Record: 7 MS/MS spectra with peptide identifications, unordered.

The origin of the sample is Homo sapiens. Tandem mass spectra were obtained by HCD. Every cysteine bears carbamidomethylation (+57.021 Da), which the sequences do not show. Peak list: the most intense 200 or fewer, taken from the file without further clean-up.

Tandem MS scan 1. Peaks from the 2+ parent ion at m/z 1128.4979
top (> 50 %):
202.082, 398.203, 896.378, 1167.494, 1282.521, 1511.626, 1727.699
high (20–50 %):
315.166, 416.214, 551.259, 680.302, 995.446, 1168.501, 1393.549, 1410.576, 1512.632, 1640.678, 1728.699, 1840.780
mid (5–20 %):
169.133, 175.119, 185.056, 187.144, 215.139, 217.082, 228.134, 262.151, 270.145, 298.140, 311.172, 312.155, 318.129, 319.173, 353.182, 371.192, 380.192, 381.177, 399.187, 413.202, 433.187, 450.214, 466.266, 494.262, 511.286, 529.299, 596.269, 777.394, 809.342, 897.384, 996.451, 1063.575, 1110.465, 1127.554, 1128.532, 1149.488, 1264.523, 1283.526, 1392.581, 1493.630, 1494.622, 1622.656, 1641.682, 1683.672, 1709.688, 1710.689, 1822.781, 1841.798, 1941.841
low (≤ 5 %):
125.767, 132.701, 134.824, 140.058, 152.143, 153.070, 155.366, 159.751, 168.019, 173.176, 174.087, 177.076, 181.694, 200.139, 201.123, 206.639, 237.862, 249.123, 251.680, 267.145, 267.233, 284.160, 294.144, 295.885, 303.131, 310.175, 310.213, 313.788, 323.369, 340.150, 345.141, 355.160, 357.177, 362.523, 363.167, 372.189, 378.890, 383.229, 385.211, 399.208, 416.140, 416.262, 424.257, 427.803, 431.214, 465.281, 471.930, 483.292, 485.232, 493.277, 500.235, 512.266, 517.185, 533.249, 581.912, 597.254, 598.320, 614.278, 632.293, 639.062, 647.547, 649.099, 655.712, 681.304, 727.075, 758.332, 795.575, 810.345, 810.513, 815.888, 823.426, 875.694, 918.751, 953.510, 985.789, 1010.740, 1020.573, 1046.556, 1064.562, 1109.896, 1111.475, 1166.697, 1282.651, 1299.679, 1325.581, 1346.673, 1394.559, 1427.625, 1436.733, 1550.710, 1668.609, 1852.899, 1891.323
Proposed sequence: SNLTLSETQN(deam)GDVSEETMGSR
Confidence: high, 99%
Other possibilities: none found
Peak assignments: 175.12 -> y1+, 262.15 -> y2+, 319.17 -> y3+, 450.21 -> y4+, 551.26 -> y5+, 680.30 -> y6+, 809.34 -> y7+, 896.38 -> y8+, 995.45 -> y9+, 1110.47 -> y10+, 1167.49 -> y11+, 1282.52 -> y12+, 1410.58 -> y13+, 1511.63 -> y14+, 1640.68 -> y15+, 1727.70 -> y16+, 1840.78 -> y17+, 1941.84 -> y18+, 202.08 -> b2+, 315.17 -> b3+, 416.21 -> b4+, 529.30 -> b5+, 433.19 -> y4-NH3+, 533.25 -> y5-H2O+, 1149.49 -> y11-H2O+, 1392.58 -> y13-H2O+, 1393.55 -> y13-NH3+, 1622.66 -> y15-H2O+, 1709.69 -> y16-H2O+, 1822.78 -> y17-H2O+, 185.06 -> b2-NH3+, 298.14 -> b3-NH3+, 398.20 -> b4-H2O+, 399.19 -> b4-NH3+, 511.29 -> b5-H2O+, 512.27 -> b5-NH3+, 598.32 -> b6-H2O+, 174.09 -> a2+, 187.14 -> internal-LT-CO, 200.14 -> internal-NL-CO, 201.12 -> internal-LS, 215.14 -> internal-LT, 217.08 -> internal-SE, 228.13 -> internal-NL, 318.13 -> internal-SET, 345.14 -> internal-TQN(deam), 416.14 -> internal-QN(deam)GD, 431.21 -> internal-TLSE, 399.21 -> b4-H2O+ isotope, 681.30 -> y6+ isotope, 810.35 -> y7+ isotope, 897.38 -> y8+ isotope, 996.45 -> y9+ isotope, 1111.48 -> y10+ isotope, 1168.50 -> y11+ isotope, 1283.53 -> y12+ isotope, 1394.56 -> y13-NH3+ isotope, 1512.63 -> y14+ isotope, 1641.68 -> y15+ isotope, 1710.69 -> y16-H2O+ isotope, 1728.70 -> y16+ isotope, 1841.80 -> y17+ isotope

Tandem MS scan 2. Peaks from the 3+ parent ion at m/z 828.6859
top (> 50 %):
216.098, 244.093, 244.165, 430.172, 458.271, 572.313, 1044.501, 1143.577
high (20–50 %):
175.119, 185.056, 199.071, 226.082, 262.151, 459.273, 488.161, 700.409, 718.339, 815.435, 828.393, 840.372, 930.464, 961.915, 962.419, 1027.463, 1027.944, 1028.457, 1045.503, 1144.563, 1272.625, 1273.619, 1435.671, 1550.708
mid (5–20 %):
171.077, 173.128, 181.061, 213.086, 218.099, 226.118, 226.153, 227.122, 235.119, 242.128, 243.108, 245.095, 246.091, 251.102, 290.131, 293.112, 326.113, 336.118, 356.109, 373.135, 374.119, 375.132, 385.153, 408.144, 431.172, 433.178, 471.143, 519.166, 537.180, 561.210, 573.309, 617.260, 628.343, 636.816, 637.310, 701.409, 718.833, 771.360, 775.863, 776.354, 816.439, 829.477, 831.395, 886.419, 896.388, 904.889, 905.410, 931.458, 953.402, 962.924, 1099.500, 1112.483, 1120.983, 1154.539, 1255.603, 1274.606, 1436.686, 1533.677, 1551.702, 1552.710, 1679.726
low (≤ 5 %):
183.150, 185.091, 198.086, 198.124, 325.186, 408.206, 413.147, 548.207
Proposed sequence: NEWMNEEDYEVNDDKNPVSR with an M+1 precursor
Confidence: fairly high, 90%
Other possibilities: none found
Peak assignments: 175.12 -> y1+, 262.15 -> y2+, 458.27 -> y4+, 572.31 -> y5+, 700.41 -> y6+, 815.44 -> y7+, 930.46 -> y8+, 1044.50 -> y9+, 1143.58 -> y10+, 1272.63 -> y11+, 636.82 -> y11++, 1435.67 -> y12+, 718.34 -> y12++, 1550.71 -> y13+, 775.86 -> y13++, 1679.73 -> y14+, 840.37 -> y14++, 904.89 -> y15++, 961.92 -> y16++, 244.09 -> b2+, 430.17 -> b3+, 561.21 -> b4+, 1027.46 -> y9-NH3+, 1255.60 -> y11-NH3+, 1533.68 -> y13-NH3+, 896.39 -> y15-NH3++, 953.40 -> y16-NH3++, 226.08 -> b2-H2O+, 413.15 -> b3-NH3+, 216.10 -> a2+, 246.09 -> internal-MN, 293.11 -> internal-YE, 356.11 -> internal-EED-H2O, 373.14 -> internal-NEE, 374.12 -> internal-EED, 375.13 -> internal-MNE, 488.16 -> internal-NEED, 537.18 -> internal-EEDY, 245.10 -> b2+ isotope, 431.17 -> b3+ isotope, 459.27 -> y4+ isotope, 701.41 -> y6+ isotope, 816.44 -> y7+ isotope, 962.42 -> y16++ isotope, 962.92 -> y16++ 2nd isotope, 1045.50 -> y9+ isotope, 1273.62 -> y11+ isotope, 1436.69 -> y12+ isotope, 1551.70 -> y13+ isotope, 1552.71 -> y13+ 2nd isotope

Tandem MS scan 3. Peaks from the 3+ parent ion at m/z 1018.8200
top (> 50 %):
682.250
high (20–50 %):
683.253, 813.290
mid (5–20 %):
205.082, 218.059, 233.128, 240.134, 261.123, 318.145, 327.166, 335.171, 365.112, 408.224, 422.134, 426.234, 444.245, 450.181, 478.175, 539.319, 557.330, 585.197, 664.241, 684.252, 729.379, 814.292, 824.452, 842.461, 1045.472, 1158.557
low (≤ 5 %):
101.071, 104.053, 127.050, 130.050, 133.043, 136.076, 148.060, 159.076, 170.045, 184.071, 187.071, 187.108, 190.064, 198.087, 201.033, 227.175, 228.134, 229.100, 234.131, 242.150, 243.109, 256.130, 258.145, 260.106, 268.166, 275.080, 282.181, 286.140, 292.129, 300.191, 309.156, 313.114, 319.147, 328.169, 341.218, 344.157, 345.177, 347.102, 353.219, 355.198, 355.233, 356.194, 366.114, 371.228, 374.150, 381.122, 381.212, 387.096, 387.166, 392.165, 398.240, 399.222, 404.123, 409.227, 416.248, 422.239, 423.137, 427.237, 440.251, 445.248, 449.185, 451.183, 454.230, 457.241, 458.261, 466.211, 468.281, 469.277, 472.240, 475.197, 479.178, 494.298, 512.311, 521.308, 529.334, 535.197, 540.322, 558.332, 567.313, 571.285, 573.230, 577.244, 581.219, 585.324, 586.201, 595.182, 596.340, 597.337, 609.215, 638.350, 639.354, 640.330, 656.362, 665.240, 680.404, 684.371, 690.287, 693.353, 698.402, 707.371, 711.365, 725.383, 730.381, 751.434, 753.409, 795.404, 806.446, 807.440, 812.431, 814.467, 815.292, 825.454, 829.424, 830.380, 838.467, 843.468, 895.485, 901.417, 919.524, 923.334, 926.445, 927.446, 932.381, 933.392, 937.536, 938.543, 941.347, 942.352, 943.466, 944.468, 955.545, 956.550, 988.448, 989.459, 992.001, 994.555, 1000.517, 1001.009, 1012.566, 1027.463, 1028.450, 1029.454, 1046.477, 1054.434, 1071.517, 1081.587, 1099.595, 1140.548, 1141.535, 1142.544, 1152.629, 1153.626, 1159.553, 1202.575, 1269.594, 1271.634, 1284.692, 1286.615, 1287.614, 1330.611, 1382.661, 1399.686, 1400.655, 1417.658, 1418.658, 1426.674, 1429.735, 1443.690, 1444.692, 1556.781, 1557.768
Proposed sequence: ASVSVLGDILGSAMQNTQNLLQMPYGCGE with an M+1 precursor
Confidence: fairly high, 90%
Other possibilities: none found
Peak assignments: 148.06 -> y1+, 205.08 -> y2+, 365.11 -> y3+, 422.13 -> y4+, 585.20 -> y5+, 682.25 -> y6+, 813.29 -> y7+, 941.35 -> y8+, 1054.43 -> y9+, 159.08 -> b2+, 258.15 -> b3+, 345.18 -> b4+, 444.25 -> b5+, 557.33 -> b6+, 729.38 -> b8+, 842.46 -> b9+, 955.55 -> b10+, 1012.57 -> b11+, 1099.60 -> b12+, 1429.74 -> b15+, 130.05 -> y1-H2O+, 187.07 -> y2-H2O+, 347.10 -> y3-H2O+, 404.12 -> y4-H2O+, 664.24 -> y6-H2O+, 923.33 -> y8-H2O+, 240.13 -> b3-H2O+, 327.17 -> b4-H2O+, 426.23 -> b5-H2O+, 539.32 -> b6-H2O+, 596.34 -> b7-H2O+, 711.37 -> b8-H2O+, 824.45 -> b9-H2O+, 937.54 -> b10-H2O+, 994.56 -> b11-H2O+, 1081.59 -> b12-H2O+, 1152.63 -> b13-H2O+, 416.25 -> a5+, 529.33 -> a6+, 814.47 -> a9+, 187.11 -> internal-SV, 190.06 -> internal-GC-CO, 218.06 -> internal-GC, 227.18 -> internal-IL, 228.13 -> internal-NL, 229.10 -> internal-MP, 233.13 -> internal-PY-CO, 242.15 -> internal-LQ, 243.11 -> internal-QN, 260.11 -> internal-MQ, 261.12 -> internal-PY, 275.08 -> internal-GCG, 282.18 -> internal-SVL-H2O, 286.14 -> internal-LGD, 300.19 -> internal-SVL, 318.15 -> internal-PYG, 341.22 -> internal-NLL, 344.16 -> internal-QNT, 355.23 -> internal-LLQ, 356.19 -> internal-QNL, 371.23 -> internal-ILGS, 374.15 -> internal-MQN, 381.12 -> internal-YGC, 392.17 -> internal-MPY, 399.22 -> internal-LGDI, 449.19 -> internal-MPYG, 457.24 -> internal-TQNL, 469.28 -> internal-QNLL, 475.20 -> internal-MQNT, 478.18 -> internal-PYGC, 535.20 -> internal-PYGCG, 101.07 -> imm Q, 104.05 -> imm M, 133.04 -> imm C(cam), 136.08 -> imm Y, 234.13 -> internal-PY-CO isotope, 319.15 -> internal-PYG isotope, 328.17 -> b4-H2O+ isotope, 366.11 -> y3+ isotope, 423.14 -> y4+ isotope, 427.24 -> b5-H2O+ isotope, 445.25 -> b5+ isotope, 479.18 -> internal-PYGC isotope, 540.32 -> b6-H2O+ isotope, 558.33 -> b6+ isotope, 586.20 -> y5+ isotope, 665.24 -> y6-H2O+ isotope, 683.25 -> y6+ isotope, 684.25 -> y6+ 2nd isotope, 730.38 -> b8+ isotope, 814.29 -> y7+ isotope, 815.29 -> y7+ 2nd isotope, 825.45 -> b9-H2O+ isotope, 843.47 -> b9+ isotope, 938.54 -> b10-H2O+ isotope, 942.35 -> y8+ isotope, 956.55 -> b10+ isotope, 1153.63 -> b13-H2O+ isotope

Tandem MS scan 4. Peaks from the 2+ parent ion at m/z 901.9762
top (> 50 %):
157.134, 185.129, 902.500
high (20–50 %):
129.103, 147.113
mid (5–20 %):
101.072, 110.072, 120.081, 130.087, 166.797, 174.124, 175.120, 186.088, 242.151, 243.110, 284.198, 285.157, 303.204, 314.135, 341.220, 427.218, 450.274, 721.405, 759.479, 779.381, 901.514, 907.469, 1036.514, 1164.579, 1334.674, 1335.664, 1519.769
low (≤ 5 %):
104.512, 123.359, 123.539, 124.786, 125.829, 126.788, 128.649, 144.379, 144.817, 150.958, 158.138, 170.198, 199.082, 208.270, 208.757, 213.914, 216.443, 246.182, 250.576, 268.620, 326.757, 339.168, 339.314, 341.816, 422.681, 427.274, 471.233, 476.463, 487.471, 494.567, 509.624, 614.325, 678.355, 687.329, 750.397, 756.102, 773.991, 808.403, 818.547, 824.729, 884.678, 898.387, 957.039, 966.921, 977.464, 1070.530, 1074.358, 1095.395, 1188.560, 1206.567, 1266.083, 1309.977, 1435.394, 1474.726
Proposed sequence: ALVGQGLQEGERDFGVK
Confidence: high, 99%
Other possibilities: none found
Peak assignments: 147.11 -> y1+, 246.18 -> y2+, 303.20 -> y3+, 450.27 -> y4+, 721.41 -> y6+, 907.47 -> y8+, 1036.51 -> y9+, 1164.58 -> y10+, 1334.67 -> y12+, 1519.77 -> y14+, 185.13 -> b2+, 284.20 -> b3+, 341.22 -> b4+, 779.38 -> b15++, 129.10 -> y1-H2O+, 130.09 -> y1-NH3+, 157.13 -> a2+, 186.09 -> internal-GQ, 242.15 -> internal-LQ, 243.11 -> internal-GQG, 285.16 -> internal-VGQ, 101.07 -> imm Q, 120.08 -> imm F, 158.14 -> a2+ isotope

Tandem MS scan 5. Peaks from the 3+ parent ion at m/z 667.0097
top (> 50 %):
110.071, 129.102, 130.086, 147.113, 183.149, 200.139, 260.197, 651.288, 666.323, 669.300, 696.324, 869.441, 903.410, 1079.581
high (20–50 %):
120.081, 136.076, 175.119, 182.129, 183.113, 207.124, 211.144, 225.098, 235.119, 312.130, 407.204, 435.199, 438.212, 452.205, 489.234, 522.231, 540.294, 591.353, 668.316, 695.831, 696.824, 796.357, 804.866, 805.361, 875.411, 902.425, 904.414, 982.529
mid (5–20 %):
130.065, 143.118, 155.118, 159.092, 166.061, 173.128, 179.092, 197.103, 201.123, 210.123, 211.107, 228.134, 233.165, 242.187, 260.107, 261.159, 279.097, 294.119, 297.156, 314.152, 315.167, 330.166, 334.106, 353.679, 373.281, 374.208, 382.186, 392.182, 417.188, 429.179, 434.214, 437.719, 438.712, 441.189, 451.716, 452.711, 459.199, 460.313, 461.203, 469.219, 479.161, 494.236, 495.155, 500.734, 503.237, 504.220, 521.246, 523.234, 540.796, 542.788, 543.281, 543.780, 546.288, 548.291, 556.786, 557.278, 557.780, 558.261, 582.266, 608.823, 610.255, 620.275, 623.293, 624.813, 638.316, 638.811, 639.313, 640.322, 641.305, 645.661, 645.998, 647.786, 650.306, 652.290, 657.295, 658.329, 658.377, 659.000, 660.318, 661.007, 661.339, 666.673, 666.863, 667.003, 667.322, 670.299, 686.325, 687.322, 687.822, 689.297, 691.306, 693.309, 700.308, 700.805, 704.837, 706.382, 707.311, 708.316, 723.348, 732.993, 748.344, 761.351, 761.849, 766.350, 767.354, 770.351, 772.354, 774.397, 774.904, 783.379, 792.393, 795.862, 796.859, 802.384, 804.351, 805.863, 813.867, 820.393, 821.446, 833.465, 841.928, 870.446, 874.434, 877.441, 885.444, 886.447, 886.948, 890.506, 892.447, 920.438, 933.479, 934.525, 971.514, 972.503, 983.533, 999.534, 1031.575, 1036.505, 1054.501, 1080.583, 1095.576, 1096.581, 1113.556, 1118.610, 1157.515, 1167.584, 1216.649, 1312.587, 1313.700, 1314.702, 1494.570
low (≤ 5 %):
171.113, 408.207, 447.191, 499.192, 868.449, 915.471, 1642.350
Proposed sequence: QVSHSFPHPLYDMSLLK
Confidence: high, 99%
Other possibilities: none found
Peak assignments: 147.11 -> y1+, 260.20 -> y2+, 373.28 -> y3+, 460.31 -> y4+, 591.35 -> y5+, 706.38 -> y6+, 869.44 -> y7+, 982.53 -> y8+, 1079.58 -> y9+, 540.29 -> y9++, 1216.65 -> y10+, 608.82 -> y10++, 1313.70 -> y11+, 774.40 -> y13++, 228.13 -> b2+, 315.17 -> b3+, 686.33 -> b6+, 783.38 -> b7+, 920.44 -> b8+, 704.84 -> b12++, 770.35 -> b13++, 813.87 -> b14++, 129.10 -> y1-H2O+, 130.09 -> y1-NH3+, 242.19 -> y2-H2O+, 877.44 -> y15-H2O++, 210.12 -> b2-H2O+, 211.11 -> b2-NH3+, 297.16 -> b3-H2O+, 434.21 -> b4-H2O+, 435.20 -> b4-NH3+, 521.25 -> b5-H2O+, 522.23 -> b5-NH3+, 669.30 -> b6-NH3+, 766.35 -> b7-NH3+, 902.43 -> b8-H2O+, 903.41 -> b8-NH3+, 451.72 -> b8-H2O++, 452.21 -> b8-NH3++, 500.73 -> b9-NH3++, 1113.56 -> b10-NH3+, 556.79 -> b10-H2O++, 557.28 -> b10-NH3++, 638.32 -> b11-H2O++, 638.81 -> b11-NH3++, 695.83 -> b12-H2O++, 696.32 -> b12-NH3++, 761.35 -> b13-H2O++, 804.87 -> b14-H2O++, 200.14 -> a2+, 658.33 -> a6+, 892.45 -> a8+, 661.01 -> p-H2O+++, 661.34 -> p-NH3+++, 173.13 -> internal-SL-CO, 183.11 -> internal-SL-H2O, 183.15 -> internal-PL-CO, 197.10 -> internal-SH-CO, 201.12 -> internal-SL, 207.12 -> internal-PH-CO, 211.14 -> internal-PL, 225.10 -> internal-SH, 235.12 -> internal-PH, 279.10 -> internal-YD, 294.12 -> internal-SHS-H2O, 312.13 -> internal-SHS, 334.11 -> internal-DMS, 374.21 -> internal-PLY, 382.19 -> internal-FPH, 392.18 -> internal-LYD, 447.19 -> internal-DMSL, 459.20 -> internal-SHSF, 469.22 -> internal-HSFP, 489.23 -> internal-PLYD, 620.28 -> internal-PLYDM, 707.31 -> internal-PLYDMS, 723.35 -> internal-PHPLYD, 110.07 -> imm H, 120.08 -> imm F, 136.08 -> imm Y, 452.71 -> b8-NH3++ isotope, 523.23 -> b5-NH3+ isotope, 540.80 -> y9++ isotope, 557.78 -> b10-NH3++ isotope, 639.31 -> b11-NH3++ isotope, 670.30 -> b6-NH3+ isotope, 687.32 -> b6+ isotope, 696.82 -> b12-NH3++ isotope, 708.32 -> internal-PLYDMS isotope, 761.85 -> b13-H2O++ isotope, 767.35 -> b7-NH3+ isotope, 774.90 -> y13++ isotope, 805.36 -> b14-H2O++ isotope, 805.86 -> b14-H2O++ 2nd isotope, 870.45 -> y7+ isotope, 904.41 -> b8-NH3+ isotope, 983.53 -> y8+ isotope, 1080.58 -> y9+ isotope, 1314.70 -> y11+ isotope

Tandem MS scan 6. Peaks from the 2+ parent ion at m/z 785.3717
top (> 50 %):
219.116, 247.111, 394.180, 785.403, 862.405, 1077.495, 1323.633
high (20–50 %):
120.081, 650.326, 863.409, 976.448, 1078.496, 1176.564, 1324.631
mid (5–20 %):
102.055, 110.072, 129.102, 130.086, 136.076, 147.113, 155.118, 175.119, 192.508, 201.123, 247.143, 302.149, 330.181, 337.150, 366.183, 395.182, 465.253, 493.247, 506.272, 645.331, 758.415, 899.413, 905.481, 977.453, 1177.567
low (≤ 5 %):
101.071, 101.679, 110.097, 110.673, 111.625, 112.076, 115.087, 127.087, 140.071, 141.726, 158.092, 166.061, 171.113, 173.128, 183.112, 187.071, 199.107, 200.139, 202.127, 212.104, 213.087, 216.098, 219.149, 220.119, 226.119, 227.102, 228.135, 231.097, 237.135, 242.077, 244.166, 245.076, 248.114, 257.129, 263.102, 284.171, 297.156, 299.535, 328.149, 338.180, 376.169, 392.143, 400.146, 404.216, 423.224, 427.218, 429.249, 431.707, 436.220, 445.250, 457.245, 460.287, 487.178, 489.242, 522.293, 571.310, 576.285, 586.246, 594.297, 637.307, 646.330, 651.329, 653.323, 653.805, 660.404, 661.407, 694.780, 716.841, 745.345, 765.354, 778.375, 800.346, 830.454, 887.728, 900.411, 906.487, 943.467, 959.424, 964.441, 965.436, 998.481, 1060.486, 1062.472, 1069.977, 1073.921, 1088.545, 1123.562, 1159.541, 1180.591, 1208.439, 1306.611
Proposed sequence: M(ox)VFVTNPDGSPAYR
Confidence: high, 99%
Other possibilities: none found
Peak assignments: 175.12 -> y1+, 338.18 -> y2+, 506.27 -> y4+, 650.33 -> y6+, 765.35 -> y7+, 862.41 -> y8+, 431.71 -> y8++, 976.45 -> y9+, 1077.50 -> y10+, 1176.56 -> y11+, 1323.63 -> y12+, 247.11 -> b2+, 394.18 -> b3+, 493.25 -> b4+, 594.30 -> b5+, 158.09 -> y1-NH3+, 489.24 -> y4-NH3+, 1159.54 -> y11-NH3+, 1306.61 -> y12-NH3+, 653.81 -> y12-NH3++, 183.11 -> b2-CH4SO+, 330.18 -> b3-CH4SO+, 376.17 -> b3-H2O+, 429.25 -> b4-CH4SO+, 576.29 -> b5-H2O+, 959.42 -> b9-H2O+, 219.12 -> a2+, 366.18 -> a3+, 465.25 -> a4+, 173.13 -> internal-VT-CO, 201.12 -> internal-VT, 212.10 -> internal-NP, 213.09 -> internal-PD, 216.10 -> internal-TN, 219.15 -> internal-VF-CO, 247.14 -> internal-VF, 120.08 -> imm F, 136.08 -> imm Y, 202.13 -> internal-VT isotope, 220.12 -> a2+ isotope, 248.11 -> b2+ isotope, 395.18 -> b3+ isotope, 651.33 -> y6+ isotope, 863.41 -> y8+ isotope, 977.45 -> y9+ isotope, 1078.50 -> y10+ isotope, 1177.57 -> y11+ isotope, 1324.63 -> y12+ isotope

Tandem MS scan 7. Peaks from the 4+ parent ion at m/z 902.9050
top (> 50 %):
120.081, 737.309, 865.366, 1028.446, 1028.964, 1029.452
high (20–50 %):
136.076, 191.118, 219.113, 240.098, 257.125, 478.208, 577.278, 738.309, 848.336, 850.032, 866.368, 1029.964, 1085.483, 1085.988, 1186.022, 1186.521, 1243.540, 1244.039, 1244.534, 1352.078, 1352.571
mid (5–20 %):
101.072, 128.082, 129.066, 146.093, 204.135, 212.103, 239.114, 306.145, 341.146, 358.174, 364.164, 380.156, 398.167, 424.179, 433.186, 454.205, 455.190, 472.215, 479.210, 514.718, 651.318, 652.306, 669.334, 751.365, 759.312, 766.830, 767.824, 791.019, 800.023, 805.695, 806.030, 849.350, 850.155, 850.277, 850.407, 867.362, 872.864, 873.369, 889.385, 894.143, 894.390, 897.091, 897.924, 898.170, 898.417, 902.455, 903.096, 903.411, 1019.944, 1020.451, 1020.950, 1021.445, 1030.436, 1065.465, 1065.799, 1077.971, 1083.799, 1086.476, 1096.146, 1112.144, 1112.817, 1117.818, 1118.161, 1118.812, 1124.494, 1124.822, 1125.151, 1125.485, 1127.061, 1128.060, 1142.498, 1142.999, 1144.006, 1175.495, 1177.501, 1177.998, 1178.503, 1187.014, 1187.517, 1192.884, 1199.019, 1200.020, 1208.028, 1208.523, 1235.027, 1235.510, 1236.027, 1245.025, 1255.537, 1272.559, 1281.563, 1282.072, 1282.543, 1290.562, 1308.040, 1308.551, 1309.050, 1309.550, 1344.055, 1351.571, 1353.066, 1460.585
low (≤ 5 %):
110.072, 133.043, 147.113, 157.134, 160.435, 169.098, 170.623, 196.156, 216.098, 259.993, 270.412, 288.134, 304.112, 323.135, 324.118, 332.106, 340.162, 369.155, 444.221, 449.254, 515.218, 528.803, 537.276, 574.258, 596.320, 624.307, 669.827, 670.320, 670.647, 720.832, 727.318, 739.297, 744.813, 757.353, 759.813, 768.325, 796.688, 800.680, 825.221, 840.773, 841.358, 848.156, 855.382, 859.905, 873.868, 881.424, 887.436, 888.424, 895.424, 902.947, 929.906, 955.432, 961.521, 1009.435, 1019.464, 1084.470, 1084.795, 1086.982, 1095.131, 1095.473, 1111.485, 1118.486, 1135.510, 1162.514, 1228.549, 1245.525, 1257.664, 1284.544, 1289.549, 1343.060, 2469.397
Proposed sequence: KCGKAFSKSEDSNNPTLHFGNNFYQCVNCGK
Confidence: fairly high, 90%
Other possibilities: none found
Peak assignments: 147.11 -> y1+, 204.14 -> y2+, 364.16 -> y3+, 478.21 -> y4+, 577.28 -> y5+, 737.31 -> y6+, 369.16 -> y6++, 865.37 -> y7+, 433.19 -> y7++, 514.72 -> y8++, 1175.50 -> y9+, 1289.55 -> y10+, 1460.59 -> y12+, 872.86 -> y14++, 1085.48 -> y18++, 1142.50 -> y19++, 1186.02 -> y20++, 791.02 -> y20+++, 1243.54 -> y21++, 1308.04 -> y22++, 1351.57 -> y23++, 848.34 -> y7-NH3+, 1019.46 -> y17-H2O++, 1019.94 -> y17-NH3++, 1177.50 -> y20-NH3++, 1235.03 -> y21-NH3++, 1343.06 -> y23-NH3++, 898.42 -> p-H2O++++, 191.12 -> internal-AF-CO, 212.10 -> internal-NP, 219.11 -> internal-AF, 288.13 -> internal-AFS-H2O, 306.15 -> internal-AFS, 332.11 -> internal-SED, 449.25 -> internal-PTLH, 596.32 -> internal-PTLHF, 101.07 -> imm Q, 110.07 -> imm H, 120.08 -> imm F, 133.04 -> imm C(cam), 136.08 -> imm Y, 479.21 -> y4+ isotope, 515.22 -> y8++ isotope, 738.31 -> y6+ isotope, 866.37 -> y7+ isotope, 1020.45 -> y17-NH3++ isotope, 1020.95 -> y17-NH3++ 2nd isotope, 1021.45 -> y17-NH3++ 3rd isotope, 1085.99 -> y18++ isotope, 1143.00 -> y19++ isotope, 1178.00 -> y20-NH3++ isotope, 1178.50 -> y20-NH3++ 2nd isotope, 1186.52 -> y20++ isotope, 1187.01 -> y20++ 2nd isotope, 1187.52 -> y20++ 3rd isotope, 1244.04 -> y21++ isotope, 1244.53 -> y21++ 2nd isotope, 1245.03 -> y21++ 3rd isotope, 1290.56 -> y10+ isotope, 1308.55 -> y22++ isotope, 1309.05 -> y22++ 2nd isotope, 1309.55 -> y22++ 3rd isotope, 1352.08 -> y23++ isotope, 1352.57 -> y23++ 2nd isotope, 1353.07 -> y23++ 3rd isotope